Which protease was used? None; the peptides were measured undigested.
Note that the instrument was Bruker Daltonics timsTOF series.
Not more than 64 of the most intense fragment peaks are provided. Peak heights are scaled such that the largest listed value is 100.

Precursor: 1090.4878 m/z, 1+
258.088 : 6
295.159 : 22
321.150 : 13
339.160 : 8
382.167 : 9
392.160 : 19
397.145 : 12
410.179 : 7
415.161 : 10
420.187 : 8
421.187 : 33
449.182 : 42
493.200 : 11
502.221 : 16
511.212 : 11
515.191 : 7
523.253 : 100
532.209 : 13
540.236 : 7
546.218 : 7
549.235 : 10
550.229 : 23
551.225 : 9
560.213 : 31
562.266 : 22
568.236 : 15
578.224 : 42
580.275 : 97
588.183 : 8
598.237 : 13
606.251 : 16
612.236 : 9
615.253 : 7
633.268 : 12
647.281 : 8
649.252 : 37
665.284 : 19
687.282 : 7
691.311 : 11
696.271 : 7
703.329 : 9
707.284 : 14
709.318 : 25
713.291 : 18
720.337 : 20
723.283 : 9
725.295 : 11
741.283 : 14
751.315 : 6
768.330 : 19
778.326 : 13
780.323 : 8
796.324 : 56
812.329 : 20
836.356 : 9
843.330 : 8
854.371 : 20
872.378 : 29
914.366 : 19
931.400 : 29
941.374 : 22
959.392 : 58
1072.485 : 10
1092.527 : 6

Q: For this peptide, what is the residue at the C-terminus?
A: L/I, that is, leucine or isoleucine.

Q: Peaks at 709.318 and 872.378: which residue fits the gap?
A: Here the gap is 163.060, a match for tyrosine (Y) with its residue mass of 163.063.

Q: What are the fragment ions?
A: y2 +YL 295.159, y4 +PM 523.253, y5 +G 580.275, y6 +E 709.318, y7 +Y 872.378, b3 +FAY 382.167, b4 +E 511.212, b5 +G 568.236, b6 +P 665.284, b7 +M 796.324, b8 +Y 959.392, y6-H2O 691.311, y7-H2O 854.371, b4-H2O 493.200, b5-H2O 550.229, b6-H2O 647.281, b7-H2O 778.326, b8-H2O 941.374, a5 540.236, a7 768.330, a8 931.400, prec-H2O 1072.485, PMY internal 392.160, EGPM internal 415.161, GPMY internal 449.182, b5-H2O M+1 551.225

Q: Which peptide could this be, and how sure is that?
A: FAYEGPMYL
Estimated confidence: very strong